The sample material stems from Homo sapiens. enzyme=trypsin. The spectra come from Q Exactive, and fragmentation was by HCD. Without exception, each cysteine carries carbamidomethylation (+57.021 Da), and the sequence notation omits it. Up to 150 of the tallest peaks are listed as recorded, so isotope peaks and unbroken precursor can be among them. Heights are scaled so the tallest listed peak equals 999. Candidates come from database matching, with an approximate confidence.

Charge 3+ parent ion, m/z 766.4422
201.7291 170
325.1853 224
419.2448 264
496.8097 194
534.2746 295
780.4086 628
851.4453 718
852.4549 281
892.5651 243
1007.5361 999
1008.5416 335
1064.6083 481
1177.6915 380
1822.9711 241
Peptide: KPNLILNVDGLIGVAFVDMLR (fairly confident, 90%)
Calculated mass: 2296.2977 Da | Source protein: ATP-citrate synthase (ACLY, P53396) | Location: 1018-1038 | Species: Homo sapiens | Precursor neutral mass: 2296.305 Da
Fragment matches:
ion	m/z
internal PNL	325.19
y3+	419.24
y4+	534.27
y6+	780.41
y7+	851.45
y7+ isotope	852.45
b8+	892.57
y9+	1007.54
y9+ isotope	1008.54
b10+	1064.61
b11+	1177.69